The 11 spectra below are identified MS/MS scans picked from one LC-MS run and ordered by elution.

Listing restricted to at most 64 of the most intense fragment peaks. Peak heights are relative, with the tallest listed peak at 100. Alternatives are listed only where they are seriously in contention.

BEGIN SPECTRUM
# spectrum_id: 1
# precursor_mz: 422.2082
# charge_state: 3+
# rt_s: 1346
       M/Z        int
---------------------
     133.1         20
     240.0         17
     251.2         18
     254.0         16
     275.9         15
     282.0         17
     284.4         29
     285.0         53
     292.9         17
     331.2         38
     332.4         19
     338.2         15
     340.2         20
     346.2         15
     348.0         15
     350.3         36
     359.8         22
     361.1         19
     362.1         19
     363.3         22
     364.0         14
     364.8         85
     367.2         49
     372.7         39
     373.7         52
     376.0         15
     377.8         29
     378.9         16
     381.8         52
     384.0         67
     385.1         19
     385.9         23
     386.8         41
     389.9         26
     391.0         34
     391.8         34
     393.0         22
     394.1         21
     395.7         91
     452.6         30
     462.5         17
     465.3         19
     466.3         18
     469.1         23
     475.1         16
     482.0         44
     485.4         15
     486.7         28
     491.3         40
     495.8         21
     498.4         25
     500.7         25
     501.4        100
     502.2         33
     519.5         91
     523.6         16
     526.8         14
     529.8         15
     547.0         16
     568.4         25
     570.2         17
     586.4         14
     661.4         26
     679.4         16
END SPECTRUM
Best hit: FHVTTC(cam)GTSVR
Chance of being right: 99%
What each peak is:
* 384.0 = b3+
* 285.0 = b2+
* 373.7 = b6++
* 391.0 = y7++
* 452.6 = b8++
* 340.2 = y6++
* 385.1 = b3+ isotope
* 361.1 = y3+

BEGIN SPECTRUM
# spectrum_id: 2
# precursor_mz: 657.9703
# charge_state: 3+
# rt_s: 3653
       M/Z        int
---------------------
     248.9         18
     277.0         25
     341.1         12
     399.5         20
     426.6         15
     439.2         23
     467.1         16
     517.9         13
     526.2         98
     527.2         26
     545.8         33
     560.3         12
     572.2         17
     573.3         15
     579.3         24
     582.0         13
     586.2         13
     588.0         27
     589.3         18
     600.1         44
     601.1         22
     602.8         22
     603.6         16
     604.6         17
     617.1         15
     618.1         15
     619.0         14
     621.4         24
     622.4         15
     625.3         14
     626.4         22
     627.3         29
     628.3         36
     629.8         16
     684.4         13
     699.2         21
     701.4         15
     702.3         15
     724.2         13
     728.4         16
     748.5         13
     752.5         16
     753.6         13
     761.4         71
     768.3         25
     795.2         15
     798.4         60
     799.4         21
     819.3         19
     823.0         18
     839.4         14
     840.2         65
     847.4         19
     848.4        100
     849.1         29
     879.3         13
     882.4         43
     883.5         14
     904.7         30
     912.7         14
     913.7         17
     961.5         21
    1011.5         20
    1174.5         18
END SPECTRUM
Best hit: FEGDHIVYENEISYEK
Chance of being right: 99%
What each peak is:
* 848.4 = y14++
* 526.2 = y4+
* 798.4 = b7+
* 882.4 = y7+
* 628.3 = y10-H2O++
* 545.8 = b9++
* 849.1 = b14++
* 588.0 = y9++
* 527.2 = y4+ isotope
* 768.3 = y6+
* 277.0 = b2+
* 439.2 = y3+
* 602.8 = b10++
* 799.4 = b7+ isotope
* 961.5 = b8+
* 699.2 = b6+
* 1011.5 = y8+
* 1174.5 = y9+
* 913.7 = b15++
* 883.5 = y7+ isotope
* 586.2 = b5+

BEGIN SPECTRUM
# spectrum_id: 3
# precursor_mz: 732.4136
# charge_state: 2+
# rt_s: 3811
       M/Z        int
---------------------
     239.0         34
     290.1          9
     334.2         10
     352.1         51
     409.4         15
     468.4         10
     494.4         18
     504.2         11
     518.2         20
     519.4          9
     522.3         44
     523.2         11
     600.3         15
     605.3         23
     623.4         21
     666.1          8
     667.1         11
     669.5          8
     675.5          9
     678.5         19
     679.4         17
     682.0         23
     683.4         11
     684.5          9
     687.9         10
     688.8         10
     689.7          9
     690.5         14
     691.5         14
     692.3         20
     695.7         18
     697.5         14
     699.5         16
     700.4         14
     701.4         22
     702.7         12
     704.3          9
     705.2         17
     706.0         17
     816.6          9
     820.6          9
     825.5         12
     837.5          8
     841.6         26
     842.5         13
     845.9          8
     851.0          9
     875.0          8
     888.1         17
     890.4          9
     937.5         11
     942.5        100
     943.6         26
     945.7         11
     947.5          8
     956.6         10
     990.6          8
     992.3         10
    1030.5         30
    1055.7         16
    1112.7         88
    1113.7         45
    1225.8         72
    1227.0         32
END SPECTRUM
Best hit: THIGITIPIGAEGGK
Chance of being right: 99%
What each peak is:
* 942.5 = y10+
* 1112.7 = y12+
* 1225.8 = y13+
* 352.1 = b3+
* 1113.7 = y12+ isotope
* 522.3 = b5+
* 239.0 = b2+
* 1227.0 = y13+ isotope
* 943.6 = y10+ isotope
* 841.6 = y9+
* 605.3 = b6-H2O+
* 682.0 = y14++
* 623.4 = b6+
* 518.2 = y6+
* 494.4 = a5+
* 1055.7 = y11+
* 409.4 = b4+
* 842.5 = y9+ isotope
* 523.2 = b5+ isotope
* 504.2 = b5-H2O+
* 334.2 = b3-H2O+

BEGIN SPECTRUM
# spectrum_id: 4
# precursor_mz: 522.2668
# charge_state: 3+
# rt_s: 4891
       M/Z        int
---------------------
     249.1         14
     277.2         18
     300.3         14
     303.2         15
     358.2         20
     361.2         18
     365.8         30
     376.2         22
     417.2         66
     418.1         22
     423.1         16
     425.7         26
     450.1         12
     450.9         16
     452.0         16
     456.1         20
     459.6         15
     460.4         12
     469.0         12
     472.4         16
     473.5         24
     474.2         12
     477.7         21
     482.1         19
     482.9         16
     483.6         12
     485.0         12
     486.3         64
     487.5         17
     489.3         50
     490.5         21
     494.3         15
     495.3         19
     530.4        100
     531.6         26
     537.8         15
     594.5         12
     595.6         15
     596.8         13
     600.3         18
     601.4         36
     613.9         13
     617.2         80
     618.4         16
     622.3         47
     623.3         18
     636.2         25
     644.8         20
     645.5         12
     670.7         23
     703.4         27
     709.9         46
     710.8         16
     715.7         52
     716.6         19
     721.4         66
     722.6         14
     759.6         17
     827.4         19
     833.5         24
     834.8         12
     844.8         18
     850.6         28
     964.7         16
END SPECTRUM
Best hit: YIDTEVENAINGVK
Chance of being right: 99%
What each peak is:
* 530.4 = y5+
* 721.4 = b6+
* 417.2 = y4+
* 622.3 = b5+
* 709.9 = b13++
* 601.4 = y6+
* 703.4 = b6-H2O+
* 425.7 = b7++
* 418.1 = y4+ isotope
* 358.2 = y7++
* 644.8 = y12++
* 277.2 = b2+
* 623.3 = b5+ isotope
* 472.4 = y9++
* 303.2 = y3+
* 722.6 = b6+ isotope

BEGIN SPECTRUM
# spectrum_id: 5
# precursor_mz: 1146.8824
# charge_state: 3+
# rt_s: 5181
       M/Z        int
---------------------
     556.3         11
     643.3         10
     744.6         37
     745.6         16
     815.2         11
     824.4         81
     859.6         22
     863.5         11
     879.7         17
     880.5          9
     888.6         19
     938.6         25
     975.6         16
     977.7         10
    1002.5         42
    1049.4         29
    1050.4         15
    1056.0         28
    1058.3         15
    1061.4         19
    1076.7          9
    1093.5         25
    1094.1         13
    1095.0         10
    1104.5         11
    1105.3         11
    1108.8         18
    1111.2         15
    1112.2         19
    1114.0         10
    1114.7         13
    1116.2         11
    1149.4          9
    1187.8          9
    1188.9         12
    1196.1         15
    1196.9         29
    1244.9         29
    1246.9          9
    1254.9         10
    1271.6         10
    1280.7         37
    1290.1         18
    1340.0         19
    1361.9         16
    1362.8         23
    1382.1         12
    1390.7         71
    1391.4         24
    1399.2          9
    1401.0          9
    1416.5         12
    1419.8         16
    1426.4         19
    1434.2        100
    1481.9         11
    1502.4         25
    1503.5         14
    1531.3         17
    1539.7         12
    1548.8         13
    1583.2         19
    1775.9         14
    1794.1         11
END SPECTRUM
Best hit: (pyro)-QFC(cam)HSGYANGFALKVEPSQFGRDDTALNGIR
Chance of being right: 90%
What each peak is:
* 1434.2 = b26++
* 824.4 = y15++
* 744.6 = y7+
* 859.6 = y8+ or y24+++
* 745.6 = y7+ isotope
* 1196.1 = y22++
* 1775.9 = y16+
* 1094.1 = y20++
* 1481.9 = b27-H2O++
* 863.5 = b7+
* 1105.3 = b10+
* 556.3 = b4+
* 643.3 = b5+ or y6+

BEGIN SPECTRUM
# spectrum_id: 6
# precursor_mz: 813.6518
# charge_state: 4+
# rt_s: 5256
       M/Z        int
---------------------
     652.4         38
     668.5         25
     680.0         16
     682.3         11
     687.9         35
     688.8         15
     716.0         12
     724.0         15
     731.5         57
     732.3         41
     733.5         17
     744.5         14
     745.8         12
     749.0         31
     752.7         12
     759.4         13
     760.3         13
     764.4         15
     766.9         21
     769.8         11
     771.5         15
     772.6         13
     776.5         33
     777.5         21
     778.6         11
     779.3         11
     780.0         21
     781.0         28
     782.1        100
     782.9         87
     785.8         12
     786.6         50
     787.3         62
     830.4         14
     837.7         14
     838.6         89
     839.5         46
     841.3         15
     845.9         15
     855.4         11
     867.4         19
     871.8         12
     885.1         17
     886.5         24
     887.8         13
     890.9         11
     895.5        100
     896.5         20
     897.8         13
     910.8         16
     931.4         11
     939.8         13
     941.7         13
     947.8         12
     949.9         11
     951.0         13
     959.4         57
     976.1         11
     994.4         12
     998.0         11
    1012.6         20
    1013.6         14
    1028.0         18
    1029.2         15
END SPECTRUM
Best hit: ADLHVDMGPDGNLQLLTSAC(cam)RPTVQAQSTR
Chance of being right: 90%
What each peak is:
* 895.5 = y16++
* 838.6 = y15++
* 731.5 = y13++
* 959.4 = y17++
* 652.4 = y11++

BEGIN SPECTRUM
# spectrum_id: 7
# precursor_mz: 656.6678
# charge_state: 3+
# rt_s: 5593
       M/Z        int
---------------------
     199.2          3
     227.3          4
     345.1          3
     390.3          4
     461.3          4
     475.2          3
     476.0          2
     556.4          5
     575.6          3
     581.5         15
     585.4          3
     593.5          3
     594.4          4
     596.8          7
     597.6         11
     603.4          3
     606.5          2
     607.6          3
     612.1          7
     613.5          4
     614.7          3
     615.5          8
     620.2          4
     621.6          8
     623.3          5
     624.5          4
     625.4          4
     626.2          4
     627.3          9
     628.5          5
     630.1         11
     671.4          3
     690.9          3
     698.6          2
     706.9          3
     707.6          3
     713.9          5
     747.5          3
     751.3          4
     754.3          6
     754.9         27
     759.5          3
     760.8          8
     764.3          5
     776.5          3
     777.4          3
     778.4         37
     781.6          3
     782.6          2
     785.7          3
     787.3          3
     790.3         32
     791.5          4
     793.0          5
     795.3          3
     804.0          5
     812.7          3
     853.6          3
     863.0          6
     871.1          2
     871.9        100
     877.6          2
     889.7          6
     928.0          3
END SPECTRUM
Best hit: LLYAWEGWHNAAGNPLR
Chance of being right: 99%
What each peak is:
* 871.9 = y15++
* 790.3 = y14++
* 581.5 = y15+++
* 627.3 = y6+
* 628.5 = y6+ isotope
* 556.4 = y5+
* 227.3 = b2+
* 390.3 = b3+
* 461.3 = b4+
* 928.0 = y16++
* 776.5 = b6+

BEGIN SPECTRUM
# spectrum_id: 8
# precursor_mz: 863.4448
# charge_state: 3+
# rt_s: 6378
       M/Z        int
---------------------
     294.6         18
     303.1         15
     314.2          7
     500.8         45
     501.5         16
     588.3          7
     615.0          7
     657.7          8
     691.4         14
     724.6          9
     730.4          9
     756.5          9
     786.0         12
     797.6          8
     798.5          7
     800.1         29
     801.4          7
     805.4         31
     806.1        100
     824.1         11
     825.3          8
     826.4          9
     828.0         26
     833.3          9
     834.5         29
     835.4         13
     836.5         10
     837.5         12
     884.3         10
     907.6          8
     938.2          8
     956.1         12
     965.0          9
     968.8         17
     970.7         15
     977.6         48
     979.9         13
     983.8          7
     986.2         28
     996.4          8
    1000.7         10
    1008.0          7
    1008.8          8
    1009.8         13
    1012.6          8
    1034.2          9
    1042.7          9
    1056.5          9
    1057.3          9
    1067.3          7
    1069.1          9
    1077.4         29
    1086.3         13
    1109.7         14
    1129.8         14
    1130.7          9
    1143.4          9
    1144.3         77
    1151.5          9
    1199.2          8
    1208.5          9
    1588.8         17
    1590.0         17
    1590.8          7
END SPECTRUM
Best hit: SSPFSIWVNGERIDALLDREQR
Chance of being right: 90%
What each peak is:
* 500.8 = y8++
* 805.4 = b7+
* 294.6 = y4++
* 1588.8 = b14+
* 1590.0 = b14+ isotope
* 303.1 = y2+
* 786.0 = y13++ or b14-H2O++
* 1000.7 = y8+
* 1143.4 = b20++
* 657.7 = y16+++
* 588.3 = y4+
* 615.0 = y10++

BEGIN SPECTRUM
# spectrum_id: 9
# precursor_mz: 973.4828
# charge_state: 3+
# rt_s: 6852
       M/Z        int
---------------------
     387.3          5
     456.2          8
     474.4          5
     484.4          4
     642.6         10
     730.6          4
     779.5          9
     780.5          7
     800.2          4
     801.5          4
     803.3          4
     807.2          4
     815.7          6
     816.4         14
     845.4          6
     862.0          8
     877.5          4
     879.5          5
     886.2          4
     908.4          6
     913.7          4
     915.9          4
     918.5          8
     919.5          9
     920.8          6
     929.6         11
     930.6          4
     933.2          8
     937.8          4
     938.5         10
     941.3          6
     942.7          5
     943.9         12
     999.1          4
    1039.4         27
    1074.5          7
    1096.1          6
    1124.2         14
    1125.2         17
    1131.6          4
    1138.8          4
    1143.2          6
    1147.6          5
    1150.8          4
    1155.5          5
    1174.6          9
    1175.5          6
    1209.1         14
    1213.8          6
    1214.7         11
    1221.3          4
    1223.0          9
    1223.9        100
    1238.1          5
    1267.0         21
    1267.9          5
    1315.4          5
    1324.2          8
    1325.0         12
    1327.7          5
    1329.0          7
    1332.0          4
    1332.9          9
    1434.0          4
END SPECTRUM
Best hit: TGLDSPTGLDFSDITANSFTVHWIAPR
Chance of being right: 99%
What each peak is:
* 1039.4 = y18++
* 1267.0 = y23++
* 1124.2 = y20++
* 929.6 = a10+
* 642.6 = y5+
* 1174.6 = y21++
* 779.5 = y6+
* 1223.0 = y22++ or b23-H2O++
* 456.2 = y4+ or b5-H2O+
* 1324.2 = y24++ or b25++
* 1213.8 = y10+
* 1327.7 = y11+
* 387.3 = b4+
* 474.4 = b5+
* 807.2 = y14++

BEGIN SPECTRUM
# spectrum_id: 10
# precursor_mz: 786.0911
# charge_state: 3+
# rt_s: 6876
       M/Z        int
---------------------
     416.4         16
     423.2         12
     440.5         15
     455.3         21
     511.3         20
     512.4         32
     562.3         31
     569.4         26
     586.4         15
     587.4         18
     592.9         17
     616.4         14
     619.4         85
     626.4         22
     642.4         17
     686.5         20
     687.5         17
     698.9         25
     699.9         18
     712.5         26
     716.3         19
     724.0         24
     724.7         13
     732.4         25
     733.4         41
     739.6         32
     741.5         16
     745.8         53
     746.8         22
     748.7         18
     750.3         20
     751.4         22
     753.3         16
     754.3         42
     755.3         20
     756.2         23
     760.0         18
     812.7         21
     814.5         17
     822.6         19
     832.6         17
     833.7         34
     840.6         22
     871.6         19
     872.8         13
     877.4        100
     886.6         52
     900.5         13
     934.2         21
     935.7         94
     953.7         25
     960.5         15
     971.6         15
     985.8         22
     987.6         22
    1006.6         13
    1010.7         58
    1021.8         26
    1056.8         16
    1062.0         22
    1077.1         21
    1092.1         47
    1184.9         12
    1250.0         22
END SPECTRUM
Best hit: SVDNGIFVQLVQANSPASLAGLR
Chance of being right: 99%
What each peak is:
* 733.4 = b7+
* 569.4 = b6-NH3+
* 698.9 = y14++
* 812.7 = y16++
* 686.5 = b13++
* 511.3 = y5-H2O+
* 871.6 = y9+
* 716.3 = b7-NH3+
* 832.6 = b8+
* 592.9 = y12++
* 416.4 = y4+
* 586.4 = b6+
* 960.5 = b9+
* 616.4 = y6+
* 872.8 = y9+ isotope
* 1006.6 = b20++

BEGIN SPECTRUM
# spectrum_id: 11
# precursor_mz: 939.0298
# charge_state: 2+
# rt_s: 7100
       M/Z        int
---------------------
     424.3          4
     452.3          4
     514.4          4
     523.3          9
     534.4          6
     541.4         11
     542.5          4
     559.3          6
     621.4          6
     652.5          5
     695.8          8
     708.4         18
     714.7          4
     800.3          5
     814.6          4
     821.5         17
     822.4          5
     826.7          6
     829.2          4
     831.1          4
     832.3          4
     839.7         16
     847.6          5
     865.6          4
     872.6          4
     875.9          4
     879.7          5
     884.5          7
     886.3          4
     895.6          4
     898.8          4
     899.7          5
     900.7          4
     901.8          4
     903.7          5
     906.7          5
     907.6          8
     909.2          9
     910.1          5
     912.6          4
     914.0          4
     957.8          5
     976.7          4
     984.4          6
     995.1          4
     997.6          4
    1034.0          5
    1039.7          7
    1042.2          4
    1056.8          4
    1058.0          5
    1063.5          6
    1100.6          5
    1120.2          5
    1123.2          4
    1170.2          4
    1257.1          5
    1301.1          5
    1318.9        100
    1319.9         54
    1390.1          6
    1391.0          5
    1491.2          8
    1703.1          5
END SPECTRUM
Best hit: VTWTAPTSIVLSSFLVR
Chance of being right: 99%
What each peak is:
* 1318.9 = y12+
* 1319.9 = y12+ isotope
* 708.4 = y6+
* 821.5 = y7+
* 541.4 = b5-H2O+
* 1491.2 = y14+ or b14+
* 1390.1 = y13+
* 621.4 = y5+
* 559.3 = b5+
* 534.4 = y4+
* 822.4 = y7+ isotope
* 1703.1 = b16+
* 1391.0 = y13+ isotope
* 957.8 = b9+
* 903.7 = y8-NH3+
* 1056.8 = b10+
* 542.5 = b5-H2O+ isotope

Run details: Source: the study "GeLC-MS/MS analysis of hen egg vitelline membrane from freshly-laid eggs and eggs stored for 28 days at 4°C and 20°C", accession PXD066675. Species of origin: Gallus gallus. The sample: strain: Lohmann Tradition laying hens; material: egg vitelline membrane; time: 28 days storage; treatment: storage at 4 °C. For digestion, trypsin was used. Analysis was carried out on LTQ Orbitrap Velos. Expect fragment mass errors of up to 0.5 m/z.